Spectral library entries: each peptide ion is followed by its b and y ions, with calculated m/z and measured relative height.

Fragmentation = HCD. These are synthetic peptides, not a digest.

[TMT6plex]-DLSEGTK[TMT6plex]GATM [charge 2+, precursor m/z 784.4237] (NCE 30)
150.058 30 y(1)
251.106 40 y(2)
345.197 929 b(1)
458.281 320 b(2)
545.313 260 b(3)
595.345 430 b(7)++
623.856 400 b(8)++
659.374 999 b(9)++
674.356 440 b(4)
709.898 729 b(10)++
731.377 120 b(5)
736.422 140 y(5)
832.425 120 b(6)
837.470 50 y(6)
894.492 380 y(7)
1023.534 110 y(8)
1110.566 240 y(9)
1223.650 270 y(10)

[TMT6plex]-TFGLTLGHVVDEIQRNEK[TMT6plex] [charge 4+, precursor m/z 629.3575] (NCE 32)
331.218 20 b(1)
376.276 90 y(1)
388.235 10 y(4)++
452.264 20 y(5)++
505.318 20 y(2)
508.806 90 y(6)++
528.806 450 b(8)++
532.628 330 y(11)+++
535.308 50 b(3)
551.635 150 y(12)+++
573.327 230 y(7)++
578.340 230 b(9)++
589.330 60 y(13)+++
619.361 30 y(3)
623.013 90 y(14)+++
627.874 80 b(10)++
630.841 230 y(8)++
632.690 20 b(15)+++
648.392 120 b(4)
680.375 999 y(9)++
685.388 80 b(11)++
713.718 20 b(17)+++
729.909 679 y(10)++
749.440 220 b(5)
749.909 60 b(12)++
798.439 160 y(11)++
826.950 290 y(12)++
862.524 80 b(6)
883.492 50 y(13)++
919.545 270 b(7)
934.015 20 y(14)++

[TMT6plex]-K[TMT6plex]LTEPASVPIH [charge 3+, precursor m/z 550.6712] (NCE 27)
156.077 789 y(1)
269.161 20 y(2)
294.218 10 b(1)++
366.214 280 y(3)
401.284 20 b(3)++
465.282 10 y(4)
465.805 140 b(4)++
549.850 60 b(6)++
593.366 330 b(7)++
642.900 999 b(8)++
691.426 140 b(9)++
720.404 30 y(7)
747.968 579 b(10)++
930.602 20 b(4)
1284.793 20 b(8)

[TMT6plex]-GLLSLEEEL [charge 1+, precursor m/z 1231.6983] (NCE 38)
287.192 500 b(1)
400.276 999 b(2)
513.360 679 b(3)
600.392 889 b(4)
713.476 250 b(5)
842.518 340 b(6)
971.561 180 b(7)
1100.604 80 b(8)

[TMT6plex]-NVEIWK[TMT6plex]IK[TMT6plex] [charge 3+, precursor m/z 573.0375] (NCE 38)
344.213 889 b(1)
376.276 999 y(1)
423.812 180 y(3)++
443.282 340 b(2)
489.360 569 y(2)
516.852 360 y(4)++
572.324 759 b(3)
614.876 400 b(6)++
637.915 260 y(6)++
671.418 130 b(7)++
685.408 320 b(4)
687.450 260 y(7)++
846.618 110 y(3)
871.488 110 b(5)
1032.697 110 y(4)
1145.781 40 y(5)